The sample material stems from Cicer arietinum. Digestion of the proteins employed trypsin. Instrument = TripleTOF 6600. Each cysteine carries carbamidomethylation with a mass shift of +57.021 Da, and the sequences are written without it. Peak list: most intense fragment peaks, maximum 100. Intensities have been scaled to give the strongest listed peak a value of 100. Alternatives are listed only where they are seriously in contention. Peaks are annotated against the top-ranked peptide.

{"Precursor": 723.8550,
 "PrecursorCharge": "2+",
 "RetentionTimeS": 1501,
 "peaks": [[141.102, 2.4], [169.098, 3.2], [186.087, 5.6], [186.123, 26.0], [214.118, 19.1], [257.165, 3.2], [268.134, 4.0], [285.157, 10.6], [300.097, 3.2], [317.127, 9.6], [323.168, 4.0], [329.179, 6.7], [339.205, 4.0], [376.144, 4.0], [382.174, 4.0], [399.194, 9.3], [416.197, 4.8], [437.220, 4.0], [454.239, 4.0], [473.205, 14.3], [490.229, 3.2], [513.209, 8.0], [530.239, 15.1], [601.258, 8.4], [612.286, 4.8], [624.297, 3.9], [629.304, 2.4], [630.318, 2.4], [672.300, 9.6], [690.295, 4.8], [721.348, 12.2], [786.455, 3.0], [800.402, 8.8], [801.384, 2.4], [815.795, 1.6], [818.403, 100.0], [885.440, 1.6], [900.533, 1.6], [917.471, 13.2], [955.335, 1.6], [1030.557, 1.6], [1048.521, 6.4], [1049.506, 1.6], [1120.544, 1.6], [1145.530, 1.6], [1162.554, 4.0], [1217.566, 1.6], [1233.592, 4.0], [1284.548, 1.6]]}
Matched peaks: int. AN = 186.087, a2 = 186.123, b2 = 214.118, b3 = 285.157, int. ANM = 317.127, y3-17 = 329.179, b4-17 = 382.174, b4 = 399.194, int. VANM = 416.197, int. PPYD = 473.205, b5-17 = 513.209, b5 = 530.239, int. PPYDQ = 601.258, b6-17 = 612.286, y5 = 624.297, b6 = 629.304, int. PPYDQA = 672.300, y6 = 721.348, y7-17 = 801.384, y7 = 818.403, y8 = 917.471, y9 = 1048.521, y10-17 = 1145.530, y10 = 1162.554, y11 = 1233.592
Best candidate: NVANMVPPYDQAK [0.99]
Chemical formula: C63H99N17O20S
Monoisotopic mass: 1445.6973 Da
Error: -1.3 ppm
Backbone bonds with an ion: 7 of 12
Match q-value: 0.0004
Source protein: Carbonic anhydrase (LOC101498889, A0A3Q7K750)
Location: 187-199
Species: Cicer arietinum
Stretches of unproven order: N1-V2, Y9-K13